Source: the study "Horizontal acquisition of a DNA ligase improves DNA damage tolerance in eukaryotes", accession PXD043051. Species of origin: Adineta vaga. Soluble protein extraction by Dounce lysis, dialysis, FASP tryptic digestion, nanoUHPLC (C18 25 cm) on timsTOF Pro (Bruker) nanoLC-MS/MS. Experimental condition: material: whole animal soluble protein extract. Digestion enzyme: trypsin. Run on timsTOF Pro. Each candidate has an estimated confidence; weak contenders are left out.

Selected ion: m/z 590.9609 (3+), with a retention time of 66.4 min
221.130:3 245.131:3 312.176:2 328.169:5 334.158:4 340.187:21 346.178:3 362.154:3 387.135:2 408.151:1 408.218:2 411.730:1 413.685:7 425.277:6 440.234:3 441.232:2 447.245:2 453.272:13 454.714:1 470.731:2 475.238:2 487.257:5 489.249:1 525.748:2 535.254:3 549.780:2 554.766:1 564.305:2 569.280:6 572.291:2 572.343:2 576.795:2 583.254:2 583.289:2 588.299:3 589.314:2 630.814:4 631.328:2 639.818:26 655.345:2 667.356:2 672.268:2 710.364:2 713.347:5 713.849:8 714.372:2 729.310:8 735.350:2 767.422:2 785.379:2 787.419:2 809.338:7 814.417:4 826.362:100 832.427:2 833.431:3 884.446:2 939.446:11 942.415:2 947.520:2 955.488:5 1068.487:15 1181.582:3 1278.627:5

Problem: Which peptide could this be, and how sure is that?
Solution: IMTFPLEIPC(cam)EQHR
P(correct): 0.99
Also possible: none close

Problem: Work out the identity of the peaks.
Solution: {"b2": 245.131, "y2": 312.176, "b3-H2O": 328.169, "PLE internal": 340.187, "b3": 346.178, "PC(cam)E internal": 387.135, "y6²⁺": 413.685, "y3": 440.234, "PLEI internal": 453.272, "b4-H2O": 475.238, "FPLE internal": 487.257, "y8-H2O²⁺": 525.748, "y4": 569.280, "b5-H2O": 572.291, "y10-H2O²⁺": 630.814, "y10²⁺": 639.818, "y11²⁺": 713.347, "y11²⁺ iso1": 713.849, "y5": 729.310, "y6-NH3": 809.338, "b7-H2O": 814.417, "y6": 826.362, "b7": 832.427, "y7": 939.446, "y8": 1068.487, "y9": 1181.582, "y10": 1278.627}

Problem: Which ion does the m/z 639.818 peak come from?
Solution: Peak at m/z 639.818, assigned y10²⁺: the last 10 residues (PLEIPCEQHR), charge 2+.

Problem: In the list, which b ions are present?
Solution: b2, b3 and b7.

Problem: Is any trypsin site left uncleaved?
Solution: No.